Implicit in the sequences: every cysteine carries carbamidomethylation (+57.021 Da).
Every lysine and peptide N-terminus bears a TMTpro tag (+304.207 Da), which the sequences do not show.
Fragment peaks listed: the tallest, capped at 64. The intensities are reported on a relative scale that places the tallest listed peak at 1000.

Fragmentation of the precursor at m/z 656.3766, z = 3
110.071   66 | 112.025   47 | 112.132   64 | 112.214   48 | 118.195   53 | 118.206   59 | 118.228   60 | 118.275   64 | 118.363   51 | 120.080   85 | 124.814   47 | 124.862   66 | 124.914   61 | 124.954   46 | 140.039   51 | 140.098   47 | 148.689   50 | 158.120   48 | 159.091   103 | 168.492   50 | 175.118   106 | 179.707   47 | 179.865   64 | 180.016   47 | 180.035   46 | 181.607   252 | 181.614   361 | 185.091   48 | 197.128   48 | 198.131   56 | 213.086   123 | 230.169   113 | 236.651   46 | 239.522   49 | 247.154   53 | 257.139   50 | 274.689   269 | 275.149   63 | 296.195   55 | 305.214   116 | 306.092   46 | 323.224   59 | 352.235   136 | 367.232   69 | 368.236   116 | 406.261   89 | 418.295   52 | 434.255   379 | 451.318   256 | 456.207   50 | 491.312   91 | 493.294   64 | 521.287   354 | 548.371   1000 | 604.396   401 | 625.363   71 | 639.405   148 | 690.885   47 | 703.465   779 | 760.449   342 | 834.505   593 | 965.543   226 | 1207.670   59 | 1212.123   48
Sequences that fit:
#1 SVLVMMLEPDPK	0.99
Modified residues: only the fixed ones
Bond coverage: 8 of 11
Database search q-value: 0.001
Protein match: Membrane-associated tyrosine- and threonine-specific cdc2-inhibitory kinase (PKMYT1, Q99640)
Residues: 334-345
Measured neutral mass: 1966.108 Da
Order not shown by the fragments: S1-V2, L7-E8, P9-D10
Matched peaks:
| m/z | ion |
|---|---|
| 185.091 | PD-CO internal |
| 213.086 | PD internal |
| 274.689 | y2++ |
| 305.214 | cleaved tag |
| 451.318 | y1 |
| 491.312 | b2 |
| 548.371 | y2 |
| 604.396 | b3 |
| 703.465 | b4 |
| 760.449 | y4 |
| 834.505 | b5 |
| 965.543 | b6 |
| 1207.670 | b8 |

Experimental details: Biological source: Homo sapiens. Experimental condition: material: Merkel cell carcinoma cells. Enzyme used for proteolysis: trypsin. These are HCD spectra acquired on Orbitrap Eclipse.